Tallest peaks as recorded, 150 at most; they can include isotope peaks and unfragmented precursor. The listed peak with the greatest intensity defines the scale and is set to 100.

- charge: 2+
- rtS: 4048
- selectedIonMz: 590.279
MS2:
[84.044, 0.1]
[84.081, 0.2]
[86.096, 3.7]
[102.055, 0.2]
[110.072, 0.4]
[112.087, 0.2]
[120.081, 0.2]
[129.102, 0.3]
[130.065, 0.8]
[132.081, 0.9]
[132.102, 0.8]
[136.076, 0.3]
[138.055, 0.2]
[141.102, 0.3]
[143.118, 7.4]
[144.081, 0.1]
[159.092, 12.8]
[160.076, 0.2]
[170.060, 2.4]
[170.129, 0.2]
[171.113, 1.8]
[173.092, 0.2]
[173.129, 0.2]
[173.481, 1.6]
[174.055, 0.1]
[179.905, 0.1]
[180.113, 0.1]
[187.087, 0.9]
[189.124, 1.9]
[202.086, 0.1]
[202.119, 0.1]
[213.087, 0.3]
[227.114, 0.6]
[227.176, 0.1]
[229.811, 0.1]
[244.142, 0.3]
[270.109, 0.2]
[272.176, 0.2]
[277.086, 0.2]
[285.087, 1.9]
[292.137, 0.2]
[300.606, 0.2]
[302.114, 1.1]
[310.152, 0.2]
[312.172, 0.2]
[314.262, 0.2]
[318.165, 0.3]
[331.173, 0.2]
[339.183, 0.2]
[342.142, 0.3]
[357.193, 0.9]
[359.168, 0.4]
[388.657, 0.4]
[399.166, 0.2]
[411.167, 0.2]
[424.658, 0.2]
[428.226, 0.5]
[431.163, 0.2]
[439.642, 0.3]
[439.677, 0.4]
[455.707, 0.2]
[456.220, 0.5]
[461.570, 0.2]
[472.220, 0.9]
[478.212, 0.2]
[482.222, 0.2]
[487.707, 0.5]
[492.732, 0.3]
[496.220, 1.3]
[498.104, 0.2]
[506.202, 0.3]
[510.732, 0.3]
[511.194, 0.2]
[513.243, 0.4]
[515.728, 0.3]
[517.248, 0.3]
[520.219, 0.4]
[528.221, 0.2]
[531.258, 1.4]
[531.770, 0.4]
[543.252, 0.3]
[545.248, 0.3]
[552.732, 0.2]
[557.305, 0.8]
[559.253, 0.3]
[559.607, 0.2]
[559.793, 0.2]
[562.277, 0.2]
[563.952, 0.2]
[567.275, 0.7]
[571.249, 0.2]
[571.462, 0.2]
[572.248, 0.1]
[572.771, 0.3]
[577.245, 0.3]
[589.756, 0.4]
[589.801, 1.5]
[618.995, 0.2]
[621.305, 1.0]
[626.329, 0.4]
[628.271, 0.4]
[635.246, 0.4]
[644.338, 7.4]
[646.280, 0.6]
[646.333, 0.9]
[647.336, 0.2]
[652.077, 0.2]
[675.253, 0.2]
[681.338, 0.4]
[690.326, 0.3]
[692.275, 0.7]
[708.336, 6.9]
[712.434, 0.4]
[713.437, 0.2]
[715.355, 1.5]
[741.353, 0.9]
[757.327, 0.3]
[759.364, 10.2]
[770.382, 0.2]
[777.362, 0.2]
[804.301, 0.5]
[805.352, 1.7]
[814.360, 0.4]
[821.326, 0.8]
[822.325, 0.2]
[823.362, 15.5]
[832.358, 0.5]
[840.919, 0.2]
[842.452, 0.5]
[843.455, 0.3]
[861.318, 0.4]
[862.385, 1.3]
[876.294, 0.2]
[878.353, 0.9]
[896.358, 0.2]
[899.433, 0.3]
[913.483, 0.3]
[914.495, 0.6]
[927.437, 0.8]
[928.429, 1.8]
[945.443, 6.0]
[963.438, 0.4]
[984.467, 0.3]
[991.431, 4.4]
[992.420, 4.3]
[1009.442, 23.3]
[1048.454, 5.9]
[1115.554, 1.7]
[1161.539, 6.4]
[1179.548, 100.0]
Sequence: GLWDSRM[Oxidation]EGL
Match probability: 99%
Mods: oxidation on M7 | Formula: C50H78N14O17S | Explained intensity: 82% | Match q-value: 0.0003 | Measured neutral mass: 1178.543 Da
Peak assignments:
ion	m/z
p	1179.548
y8	1009.442
y7	823.362
imm. W	159.092
y7-CH4SO	759.364
a2	143.118
y6-CH4SO	644.338
y6	708.336
y8-CH4SO	945.443
b9	1048.454
b8	991.431
y8-NH3	992.420
imm. L/I	86.096
y2	189.124
b2	171.113
y7-H2O	805.352
b6	715.355
a5	531.258
b8++	496.220
b7	862.385
int. WD	302.114
y5	621.305
b4	472.220
b3	357.193
b8-CH4SO	927.437
y1	132.102
y5-CH4SO	557.305
b8-NH3++	487.707
int. DSR	359.168
a8	963.438
int. SRM[Oxidation]E	520.219
int. WDSR	545.248
b9-H2O++	515.728
y6-H2O	690.326
int. SR	244.142
y3	318.165
int. DSRM[Oxidation]	506.202
b5	559.253
imm. E	102.055
int. M[Oxidation]E	277.086
b3-H2O	339.183
imm. R-NH3	112.087
imm. E-H2O	84.044

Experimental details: The biological material was derived from Homo sapiens. Sample conditions: run type: fraction series; strain: SK-N-MC expressing HLA-A*02:01; material: cells; health: Ewing sarcoma; treatment: untreated; extract: HLA class I peptides (bb7.2 immunoprecipitation); fraction: 7. Digestion enzyme: none used. Data were collected on Orbitrap Fusion.